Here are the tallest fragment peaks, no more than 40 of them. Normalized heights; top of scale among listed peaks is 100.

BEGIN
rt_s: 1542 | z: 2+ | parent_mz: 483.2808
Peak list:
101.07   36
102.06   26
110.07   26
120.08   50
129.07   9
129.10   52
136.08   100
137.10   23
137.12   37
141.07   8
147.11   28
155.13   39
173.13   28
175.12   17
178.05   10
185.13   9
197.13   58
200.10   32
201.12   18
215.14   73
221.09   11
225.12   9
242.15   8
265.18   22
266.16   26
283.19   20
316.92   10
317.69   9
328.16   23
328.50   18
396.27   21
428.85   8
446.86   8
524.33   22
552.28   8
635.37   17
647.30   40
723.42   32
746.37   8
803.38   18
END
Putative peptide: ELAQQIQK[Label:13C(6)15N(2)] (99%)
PTMs: a heavy SILAC label on K8; Intensity explained: 40%; Bond coverage: 5 of 7
Peak identities:
101.07 immonium Q
102.06 a(1)
137.12 y(1)-H2O
155.13 y(1)
215.14 a(2)
225.12 b(2)-H2O
265.18 y(2)-H2O
266.16 y(2)-NH3
283.19 y(2)
328.16 int AQQ
396.27 y(3)
524.33 y(4)
552.28 b(5)-H2O
635.37 y(5)-NH3
723.42 y(6)

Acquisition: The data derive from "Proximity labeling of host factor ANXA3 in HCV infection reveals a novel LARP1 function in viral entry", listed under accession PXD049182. Conditions of this sample: organism: Homo sapiens; hepatitis C virus; strain: Huh7.5; material: cell lysate streptavidin pull-down; extract: biotinylated proteins, streptavidin enrichment, in-gel trypsin digest. Digestion: trypsin. Recorded with HCD fragmentation (instrument: Q Exactive).